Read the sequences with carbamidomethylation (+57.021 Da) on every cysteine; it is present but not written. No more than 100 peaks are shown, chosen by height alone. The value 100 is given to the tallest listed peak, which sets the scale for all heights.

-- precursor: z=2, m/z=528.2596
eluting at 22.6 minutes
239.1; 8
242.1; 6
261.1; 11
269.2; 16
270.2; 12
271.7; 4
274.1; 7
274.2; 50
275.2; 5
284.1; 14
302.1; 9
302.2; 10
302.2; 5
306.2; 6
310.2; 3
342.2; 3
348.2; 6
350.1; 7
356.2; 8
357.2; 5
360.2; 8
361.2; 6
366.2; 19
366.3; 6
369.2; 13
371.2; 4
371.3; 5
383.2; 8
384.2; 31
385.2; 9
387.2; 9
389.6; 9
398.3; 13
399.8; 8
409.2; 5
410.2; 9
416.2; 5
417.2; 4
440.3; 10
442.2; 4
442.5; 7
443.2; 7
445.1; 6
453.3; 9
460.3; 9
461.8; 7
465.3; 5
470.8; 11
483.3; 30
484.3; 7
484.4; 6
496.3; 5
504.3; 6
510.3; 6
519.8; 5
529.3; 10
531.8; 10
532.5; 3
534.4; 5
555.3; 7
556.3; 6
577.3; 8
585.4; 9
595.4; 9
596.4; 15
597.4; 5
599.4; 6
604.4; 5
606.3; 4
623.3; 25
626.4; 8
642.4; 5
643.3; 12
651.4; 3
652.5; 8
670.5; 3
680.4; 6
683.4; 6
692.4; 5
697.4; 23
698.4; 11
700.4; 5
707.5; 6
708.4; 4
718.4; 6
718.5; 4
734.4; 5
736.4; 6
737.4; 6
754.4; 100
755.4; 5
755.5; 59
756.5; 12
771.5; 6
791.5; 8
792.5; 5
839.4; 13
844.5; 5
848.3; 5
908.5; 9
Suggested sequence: DWGTLVDHL (prob. 0.99)
PTMs: none | Elemental formula: C48H70N12O15 | Precursor error: -3.5 ppm | Backbone bonds with an ion: 7 of 8 | From protein: Vacuolar protein sorting-associated protein 41 (VPS41, P38959) | Measured neutral mass: 1054.505 Da
Peaks accounted for:
y2	269.2
a2	274.2
b2-H2O	284.1
b2	302.2
y3-H2O	366.2
y3	384.2
y3 isotope	385.2
b4-H2O	442.2
b4	460.3
y4-H2O	465.3
y8^2+	470.8
y4	483.3
y4 isotope	484.3
b5-H2O	555.3
y5	596.4
y5 isotope	597.4
y6	697.4
y6 isotope	698.4
y7-H2O	736.4
y7	754.4
y7 isotope	755.4

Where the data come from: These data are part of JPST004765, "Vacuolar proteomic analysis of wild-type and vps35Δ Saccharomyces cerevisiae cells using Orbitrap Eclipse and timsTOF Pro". Species: Saccharomyces cerevisiae. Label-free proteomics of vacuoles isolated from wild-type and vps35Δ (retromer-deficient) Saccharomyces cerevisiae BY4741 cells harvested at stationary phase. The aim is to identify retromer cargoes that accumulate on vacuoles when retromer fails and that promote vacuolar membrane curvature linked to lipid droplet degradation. Sample conditions: strain: BY4741; material: isolated vacuoles; genotype: wild type; time: stationary phase. Digestion: trypsin. Fragment tolerance: 0.5 m/z.